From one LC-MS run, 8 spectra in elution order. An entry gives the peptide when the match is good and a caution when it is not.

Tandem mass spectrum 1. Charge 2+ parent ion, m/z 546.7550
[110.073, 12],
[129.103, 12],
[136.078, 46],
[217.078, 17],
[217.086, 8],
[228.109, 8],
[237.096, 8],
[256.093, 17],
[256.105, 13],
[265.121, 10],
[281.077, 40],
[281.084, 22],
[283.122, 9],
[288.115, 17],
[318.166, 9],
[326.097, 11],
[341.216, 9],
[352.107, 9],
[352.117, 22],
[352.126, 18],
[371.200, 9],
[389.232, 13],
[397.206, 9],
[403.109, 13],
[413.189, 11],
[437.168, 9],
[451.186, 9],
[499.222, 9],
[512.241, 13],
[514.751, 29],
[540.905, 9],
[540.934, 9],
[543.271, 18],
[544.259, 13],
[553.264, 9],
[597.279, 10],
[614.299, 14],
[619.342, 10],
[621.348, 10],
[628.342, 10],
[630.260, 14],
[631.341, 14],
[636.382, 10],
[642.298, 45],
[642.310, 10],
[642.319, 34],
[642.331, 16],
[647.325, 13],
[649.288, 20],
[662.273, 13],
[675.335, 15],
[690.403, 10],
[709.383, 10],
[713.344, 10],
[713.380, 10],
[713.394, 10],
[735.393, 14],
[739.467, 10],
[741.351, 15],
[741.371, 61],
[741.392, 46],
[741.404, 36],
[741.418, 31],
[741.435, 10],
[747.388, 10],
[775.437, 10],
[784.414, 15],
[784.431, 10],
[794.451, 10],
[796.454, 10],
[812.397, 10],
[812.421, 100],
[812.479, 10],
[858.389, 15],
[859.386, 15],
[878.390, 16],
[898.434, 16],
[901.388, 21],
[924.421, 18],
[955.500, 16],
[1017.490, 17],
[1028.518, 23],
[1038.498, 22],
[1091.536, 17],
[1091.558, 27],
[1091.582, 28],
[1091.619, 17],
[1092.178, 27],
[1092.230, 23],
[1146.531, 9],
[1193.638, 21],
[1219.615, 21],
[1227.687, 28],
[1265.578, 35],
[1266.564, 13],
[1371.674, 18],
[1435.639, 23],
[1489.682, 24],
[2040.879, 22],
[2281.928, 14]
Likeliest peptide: (+42.01)-AGSREVVAM(+15.99)D
Estimated confidence: strong
Modified residues: acetylation on the N-terminus and oxidation on M9
Chemical formula: C43H73N13O18S
Explained intensity: 19%
Bonds covered: 3 of 9
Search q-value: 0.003
Source protein: Interferon-stimulated gene 20 kDa protein (ISG20, Q96AZ6)
Assigned peaks: {"281.077": "y2", "352.117": "y3", "451.186": "y4", "642.319": "b6", "741.392": "b7", "371.200": "b7^2+", "812.421": "b8", "217.078": "y2-CH4SO", "288.115": "y3-CH4SO", "713.394": "a7", "784.431": "a8", "514.751": "precursor-CH4SO^2+"}

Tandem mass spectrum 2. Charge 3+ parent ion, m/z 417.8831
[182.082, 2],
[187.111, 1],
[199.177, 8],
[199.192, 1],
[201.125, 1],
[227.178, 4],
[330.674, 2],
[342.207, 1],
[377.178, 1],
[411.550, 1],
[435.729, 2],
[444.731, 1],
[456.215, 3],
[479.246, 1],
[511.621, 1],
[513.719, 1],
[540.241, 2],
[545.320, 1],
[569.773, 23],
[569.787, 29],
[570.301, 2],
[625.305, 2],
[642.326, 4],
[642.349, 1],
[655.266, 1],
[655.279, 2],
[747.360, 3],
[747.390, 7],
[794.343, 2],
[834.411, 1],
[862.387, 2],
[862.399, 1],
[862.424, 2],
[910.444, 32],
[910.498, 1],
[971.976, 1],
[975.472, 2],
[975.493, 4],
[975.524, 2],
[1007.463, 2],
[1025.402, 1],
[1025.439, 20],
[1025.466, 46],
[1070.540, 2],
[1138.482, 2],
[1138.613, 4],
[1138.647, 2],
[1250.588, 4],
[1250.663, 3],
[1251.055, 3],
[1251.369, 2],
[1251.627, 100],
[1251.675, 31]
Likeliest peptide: unknown

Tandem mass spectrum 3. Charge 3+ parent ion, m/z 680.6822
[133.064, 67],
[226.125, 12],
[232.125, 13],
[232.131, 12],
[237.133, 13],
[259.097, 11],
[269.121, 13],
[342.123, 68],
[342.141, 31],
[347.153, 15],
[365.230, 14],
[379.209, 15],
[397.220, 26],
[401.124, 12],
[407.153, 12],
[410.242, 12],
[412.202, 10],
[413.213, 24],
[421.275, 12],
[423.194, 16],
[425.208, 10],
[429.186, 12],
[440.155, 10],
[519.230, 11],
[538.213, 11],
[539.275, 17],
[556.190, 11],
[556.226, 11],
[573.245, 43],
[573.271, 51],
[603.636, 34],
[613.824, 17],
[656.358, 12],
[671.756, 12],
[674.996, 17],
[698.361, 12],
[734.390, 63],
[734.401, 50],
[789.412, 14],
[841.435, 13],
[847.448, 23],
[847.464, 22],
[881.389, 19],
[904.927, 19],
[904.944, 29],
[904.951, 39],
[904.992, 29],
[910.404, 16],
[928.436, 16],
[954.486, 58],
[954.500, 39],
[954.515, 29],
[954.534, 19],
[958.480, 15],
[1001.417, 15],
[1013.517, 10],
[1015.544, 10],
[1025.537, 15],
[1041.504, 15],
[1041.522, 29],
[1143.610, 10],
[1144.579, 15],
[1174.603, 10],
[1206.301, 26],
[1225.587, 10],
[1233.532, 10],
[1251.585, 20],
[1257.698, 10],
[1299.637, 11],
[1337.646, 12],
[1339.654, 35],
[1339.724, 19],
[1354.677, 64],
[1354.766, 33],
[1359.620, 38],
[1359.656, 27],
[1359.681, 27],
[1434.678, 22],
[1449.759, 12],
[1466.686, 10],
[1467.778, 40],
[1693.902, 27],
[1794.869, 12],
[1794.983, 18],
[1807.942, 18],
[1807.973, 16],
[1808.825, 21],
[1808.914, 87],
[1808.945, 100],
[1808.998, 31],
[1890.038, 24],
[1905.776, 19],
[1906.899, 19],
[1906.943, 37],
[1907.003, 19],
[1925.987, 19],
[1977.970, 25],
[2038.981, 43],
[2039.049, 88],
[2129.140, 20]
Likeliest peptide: IPNGKSEDSIKGLQPEDVN
Estimated confidence: very strong
Modified residues: none
Chemical formula: C86H142N24O33
Explained intensity: 28%
Bonds covered: 9 of 18
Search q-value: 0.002
Source protein: Sodium/myo-inositol cotransporter (SLC5A3, P53794)
Assigned peaks: {"133.064": "y1", "232.131": "y2", "347.153": "y3", "573.245": "y5", "841.435": "b8", "928.436": "b9", "1041.522": "b10", "613.824": "b12^2+", "1339.724": "b13", "1467.778": "b14", "734.390": "b14^2+", "1693.902": "b16", "847.448": "b16^2+", "1808.914": "b17", "904.951": "b17^2+", "954.486": "b18^2+", "556.226": "y5-NH3", "412.202": "b8-H2O^2+", "910.404": "b9-H2O", "1449.759": "b14-H2O", "1013.517": "a10", "674.996": "precursor-NH3^3+", "269.121": "internal PNG", "397.220": "internal PNGK"}

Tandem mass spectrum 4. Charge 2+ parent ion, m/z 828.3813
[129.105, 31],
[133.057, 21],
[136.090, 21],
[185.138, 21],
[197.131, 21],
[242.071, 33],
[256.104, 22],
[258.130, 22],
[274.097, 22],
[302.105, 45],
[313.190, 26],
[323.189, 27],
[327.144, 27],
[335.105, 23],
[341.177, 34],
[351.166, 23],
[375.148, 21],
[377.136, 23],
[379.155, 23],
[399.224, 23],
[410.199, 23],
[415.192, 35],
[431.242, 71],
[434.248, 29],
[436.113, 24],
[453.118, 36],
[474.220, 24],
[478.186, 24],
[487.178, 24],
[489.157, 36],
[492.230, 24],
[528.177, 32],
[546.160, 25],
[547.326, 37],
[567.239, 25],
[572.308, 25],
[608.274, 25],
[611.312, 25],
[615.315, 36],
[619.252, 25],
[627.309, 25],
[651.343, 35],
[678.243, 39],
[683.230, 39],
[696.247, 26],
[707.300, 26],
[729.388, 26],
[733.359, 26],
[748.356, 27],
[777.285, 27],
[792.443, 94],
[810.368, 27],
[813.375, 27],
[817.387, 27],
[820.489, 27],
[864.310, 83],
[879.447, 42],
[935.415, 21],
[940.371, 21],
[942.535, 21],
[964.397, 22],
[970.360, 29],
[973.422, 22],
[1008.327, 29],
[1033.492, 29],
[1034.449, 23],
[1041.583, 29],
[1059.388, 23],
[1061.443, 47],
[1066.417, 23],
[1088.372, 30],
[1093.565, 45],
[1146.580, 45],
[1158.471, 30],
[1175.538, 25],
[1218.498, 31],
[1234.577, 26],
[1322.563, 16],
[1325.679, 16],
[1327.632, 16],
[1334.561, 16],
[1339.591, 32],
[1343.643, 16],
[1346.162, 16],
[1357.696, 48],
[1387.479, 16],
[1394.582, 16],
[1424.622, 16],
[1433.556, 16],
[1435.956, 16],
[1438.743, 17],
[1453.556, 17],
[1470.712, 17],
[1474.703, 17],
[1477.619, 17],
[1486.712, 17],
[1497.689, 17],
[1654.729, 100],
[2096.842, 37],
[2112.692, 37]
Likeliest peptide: SASKYAALSVDGEDEN
Estimated confidence: strong
Modified residues: none
Chemical formula: C68H106N18O30
Explained intensity: 18%
Bonds covered: 7 of 15
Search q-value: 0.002
Source protein: Eukaryotic translation initiation factor 4B (EIF4B, P23588)
Assigned peaks: {"133.057": "y1", "377.136": "y3", "678.243": "y6", "777.285": "y7", "864.310": "y8", "1497.689": "y14", "792.443": "b8", "879.447": "b9", "1093.565": "b11", "489.157": "y4-NH3", "546.160": "y5-NH3", "431.242": "b9-H2O^2+"}

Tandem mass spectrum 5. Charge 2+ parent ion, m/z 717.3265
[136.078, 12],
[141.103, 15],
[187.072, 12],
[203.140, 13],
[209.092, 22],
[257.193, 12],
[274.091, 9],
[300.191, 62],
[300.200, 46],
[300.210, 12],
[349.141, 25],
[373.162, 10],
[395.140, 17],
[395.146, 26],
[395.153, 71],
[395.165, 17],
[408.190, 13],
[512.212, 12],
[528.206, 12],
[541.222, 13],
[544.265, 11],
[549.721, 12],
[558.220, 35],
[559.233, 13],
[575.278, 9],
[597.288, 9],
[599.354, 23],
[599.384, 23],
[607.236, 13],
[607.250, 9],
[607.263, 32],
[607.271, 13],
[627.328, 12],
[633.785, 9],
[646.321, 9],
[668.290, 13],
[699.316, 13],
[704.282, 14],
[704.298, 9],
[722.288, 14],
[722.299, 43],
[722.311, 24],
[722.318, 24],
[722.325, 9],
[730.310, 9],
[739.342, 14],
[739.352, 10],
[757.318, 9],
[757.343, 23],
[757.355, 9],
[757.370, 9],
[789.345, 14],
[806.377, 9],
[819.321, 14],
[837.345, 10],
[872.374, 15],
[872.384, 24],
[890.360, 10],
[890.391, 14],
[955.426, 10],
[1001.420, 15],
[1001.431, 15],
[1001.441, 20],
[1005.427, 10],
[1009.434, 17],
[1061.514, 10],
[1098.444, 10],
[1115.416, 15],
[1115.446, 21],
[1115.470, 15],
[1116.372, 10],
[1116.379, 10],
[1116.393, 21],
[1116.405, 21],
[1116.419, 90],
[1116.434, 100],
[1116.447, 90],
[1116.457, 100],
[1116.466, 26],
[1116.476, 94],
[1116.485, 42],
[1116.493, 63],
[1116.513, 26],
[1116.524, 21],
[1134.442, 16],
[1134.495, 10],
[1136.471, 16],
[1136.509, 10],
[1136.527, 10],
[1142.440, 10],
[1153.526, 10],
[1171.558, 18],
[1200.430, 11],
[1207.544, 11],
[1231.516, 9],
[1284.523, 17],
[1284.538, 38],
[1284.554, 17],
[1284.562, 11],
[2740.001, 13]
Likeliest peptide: EPADYKADEDPAL
Estimated confidence: very strong
Modified residues: none
Chemical formula: C62H92N14O25
Explained intensity: 24%
Bonds covered: 6 of 12
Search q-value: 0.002
Source protein: Phosphatidylinositol transfer protein beta isoform (PITPNB, P48739)
Assigned peaks: {"203.140": "y2", "300.191": "y3", "544.265": "y5", "730.310": "y7", "1136.509": "y10", "1207.544": "y11", "704.298": "b6", "890.391": "b8", "1134.442": "b10", "1231.516": "b11", "209.092": "b2-H2O", "395.153": "b4-H2O", "558.220": "b5-H2O", "757.355": "b7-H2O", "872.374": "b8-H2O", "1001.420": "b9-H2O", "1116.447": "b10-H2O", "559.233": "b10-NH3^2+", "607.250": "b11-H2O^2+", "1284.538": "b12-H2O", "575.278": "internal PADYK", "646.321": "internal PADYKA", "136.078": "immonium Y"}

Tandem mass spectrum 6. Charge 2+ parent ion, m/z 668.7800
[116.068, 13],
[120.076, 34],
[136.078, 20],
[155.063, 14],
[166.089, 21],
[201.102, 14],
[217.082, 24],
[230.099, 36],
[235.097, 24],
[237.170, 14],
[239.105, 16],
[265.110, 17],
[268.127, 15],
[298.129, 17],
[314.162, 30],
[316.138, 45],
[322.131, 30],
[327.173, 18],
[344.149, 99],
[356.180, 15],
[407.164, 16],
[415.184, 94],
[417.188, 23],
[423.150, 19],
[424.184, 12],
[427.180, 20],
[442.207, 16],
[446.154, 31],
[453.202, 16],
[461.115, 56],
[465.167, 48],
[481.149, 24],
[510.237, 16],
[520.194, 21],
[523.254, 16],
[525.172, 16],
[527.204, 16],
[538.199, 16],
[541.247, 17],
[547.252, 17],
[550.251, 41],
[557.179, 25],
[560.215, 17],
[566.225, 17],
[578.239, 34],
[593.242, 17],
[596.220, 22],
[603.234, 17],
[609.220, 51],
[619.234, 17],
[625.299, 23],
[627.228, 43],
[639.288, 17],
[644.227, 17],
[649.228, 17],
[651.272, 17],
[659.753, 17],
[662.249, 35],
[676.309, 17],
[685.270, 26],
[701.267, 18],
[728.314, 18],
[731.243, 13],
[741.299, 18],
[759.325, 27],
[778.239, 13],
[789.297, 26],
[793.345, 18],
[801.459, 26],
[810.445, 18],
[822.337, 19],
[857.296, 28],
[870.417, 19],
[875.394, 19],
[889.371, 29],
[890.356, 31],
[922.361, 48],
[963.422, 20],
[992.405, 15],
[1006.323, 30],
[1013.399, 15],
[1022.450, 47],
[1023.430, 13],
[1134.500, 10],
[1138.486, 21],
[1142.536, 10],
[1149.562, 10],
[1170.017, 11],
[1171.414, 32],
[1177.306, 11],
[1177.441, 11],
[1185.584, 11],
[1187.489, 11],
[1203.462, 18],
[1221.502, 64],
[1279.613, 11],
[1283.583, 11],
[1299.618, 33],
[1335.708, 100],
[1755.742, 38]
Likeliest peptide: DDIAYSEDNPTP
Estimated confidence: strong
Modified residues: none
Chemical formula: C56H81N13O25
Explained intensity: 26%
Bonds covered: 5 of 11
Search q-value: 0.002
Source protein: Legumain (LGMN, Q99538)
Assigned peaks: {"116.068": "y1", "314.162": "y3", "759.325": "y7", "922.361": "y8", "344.149": "b3", "415.184": "b4", "578.239": "b5", "1023.430": "b9", "1221.502": "b11", "741.299": "y7-H2O", "560.215": "b5-H2O", "1203.462": "b11-H2O", "316.138": "a3", "550.251": "a5", "659.753": "precursor-H2O^2+", "446.154": "internal SEDN", "136.078": "immonium Y"}

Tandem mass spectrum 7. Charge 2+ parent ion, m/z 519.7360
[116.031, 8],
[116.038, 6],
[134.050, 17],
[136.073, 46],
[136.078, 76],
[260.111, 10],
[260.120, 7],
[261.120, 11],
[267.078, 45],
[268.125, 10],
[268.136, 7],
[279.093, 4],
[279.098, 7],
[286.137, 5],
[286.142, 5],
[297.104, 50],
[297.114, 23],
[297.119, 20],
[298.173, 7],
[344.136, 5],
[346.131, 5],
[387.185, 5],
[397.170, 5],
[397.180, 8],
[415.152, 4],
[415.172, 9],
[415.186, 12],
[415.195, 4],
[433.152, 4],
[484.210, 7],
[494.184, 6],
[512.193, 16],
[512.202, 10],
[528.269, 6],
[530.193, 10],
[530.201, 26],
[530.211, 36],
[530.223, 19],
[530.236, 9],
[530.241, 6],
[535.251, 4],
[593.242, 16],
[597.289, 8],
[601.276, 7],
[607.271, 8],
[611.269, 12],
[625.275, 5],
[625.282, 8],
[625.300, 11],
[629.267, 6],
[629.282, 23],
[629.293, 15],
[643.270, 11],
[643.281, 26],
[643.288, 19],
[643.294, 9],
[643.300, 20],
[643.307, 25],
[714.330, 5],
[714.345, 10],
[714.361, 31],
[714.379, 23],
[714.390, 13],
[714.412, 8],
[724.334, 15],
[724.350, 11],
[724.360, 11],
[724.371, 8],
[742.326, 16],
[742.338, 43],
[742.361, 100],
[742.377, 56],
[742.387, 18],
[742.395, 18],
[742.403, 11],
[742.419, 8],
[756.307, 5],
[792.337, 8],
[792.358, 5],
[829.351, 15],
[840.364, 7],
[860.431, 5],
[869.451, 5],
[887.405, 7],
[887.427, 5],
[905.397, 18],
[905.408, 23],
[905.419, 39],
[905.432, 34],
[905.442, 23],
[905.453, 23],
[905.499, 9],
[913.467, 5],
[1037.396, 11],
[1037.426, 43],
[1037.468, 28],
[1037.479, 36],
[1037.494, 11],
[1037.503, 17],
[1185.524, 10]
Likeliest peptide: LPSTEDVYD
Estimated confidence: strong
Modified residues: none
Chemical formula: C45H67N9O19
Explained intensity: 29%
Bonds covered: 5 of 8
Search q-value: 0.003
Source protein: HLA class II histocompatibility antigen, DR alpha chain (HLA-DRA, P01903)
Assigned peaks: {"134.050": "y1", "297.104": "y2", "298.173": "b3", "528.269": "b5", "643.294": "b6", "742.361": "b7", "905.419": "b8", "116.031": "y1-H2O", "279.098": "y2-H2O", "625.282": "b6-H2O", "724.350": "b7-H2O", "887.405": "b8-H2O", "714.361": "a7", "268.125": "internal PST-H2O", "286.137": "internal PST", "415.186": "internal PSTE", "433.152": "internal STED", "530.211": "internal PSTED", "629.282": "internal PSTEDV", "136.078": "immonium Y"}

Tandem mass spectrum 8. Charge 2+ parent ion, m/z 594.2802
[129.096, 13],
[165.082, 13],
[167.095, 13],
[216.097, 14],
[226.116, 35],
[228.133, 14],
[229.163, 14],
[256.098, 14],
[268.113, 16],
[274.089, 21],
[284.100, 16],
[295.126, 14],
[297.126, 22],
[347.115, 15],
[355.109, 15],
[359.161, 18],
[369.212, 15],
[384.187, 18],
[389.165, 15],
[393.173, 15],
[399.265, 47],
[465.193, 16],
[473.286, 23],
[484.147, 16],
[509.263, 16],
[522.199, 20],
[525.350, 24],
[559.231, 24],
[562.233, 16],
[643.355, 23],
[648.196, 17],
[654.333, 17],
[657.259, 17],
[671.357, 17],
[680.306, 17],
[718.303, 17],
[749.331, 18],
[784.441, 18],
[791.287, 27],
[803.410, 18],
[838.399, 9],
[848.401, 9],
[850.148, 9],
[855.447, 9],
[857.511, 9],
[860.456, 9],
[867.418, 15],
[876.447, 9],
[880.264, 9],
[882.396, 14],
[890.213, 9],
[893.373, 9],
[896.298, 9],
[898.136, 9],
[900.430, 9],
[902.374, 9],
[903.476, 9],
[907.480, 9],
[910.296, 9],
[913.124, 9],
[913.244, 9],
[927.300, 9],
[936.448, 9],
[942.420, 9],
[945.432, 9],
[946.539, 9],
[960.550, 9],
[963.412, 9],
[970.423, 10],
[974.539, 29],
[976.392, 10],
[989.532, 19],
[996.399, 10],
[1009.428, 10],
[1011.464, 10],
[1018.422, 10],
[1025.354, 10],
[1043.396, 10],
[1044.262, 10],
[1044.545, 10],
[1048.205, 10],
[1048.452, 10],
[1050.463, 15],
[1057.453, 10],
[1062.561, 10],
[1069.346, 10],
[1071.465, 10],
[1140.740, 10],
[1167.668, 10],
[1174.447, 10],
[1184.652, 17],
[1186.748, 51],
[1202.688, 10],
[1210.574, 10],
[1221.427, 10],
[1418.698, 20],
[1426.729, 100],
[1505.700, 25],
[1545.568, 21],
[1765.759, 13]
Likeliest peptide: no confident match

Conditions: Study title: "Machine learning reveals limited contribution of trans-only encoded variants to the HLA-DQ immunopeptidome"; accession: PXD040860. The specimen is from Homo sapiens. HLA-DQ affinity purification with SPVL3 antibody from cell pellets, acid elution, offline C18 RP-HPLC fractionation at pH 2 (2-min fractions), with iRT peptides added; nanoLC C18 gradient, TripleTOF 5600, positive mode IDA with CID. Sample conditions: run type: fraction series; strain: IHW09023; material: HLA-homozygous B lymphoblastoid cells; medium: RPMI with 15% fetal bovine serum and sodium pyruvate; extract: HLA-DQ-bound peptides (SPVL3 antibody affinity eluate); fraction: RP-HPLC fraction 18. Protease: none. The measurements were made on TripleTOF 5600.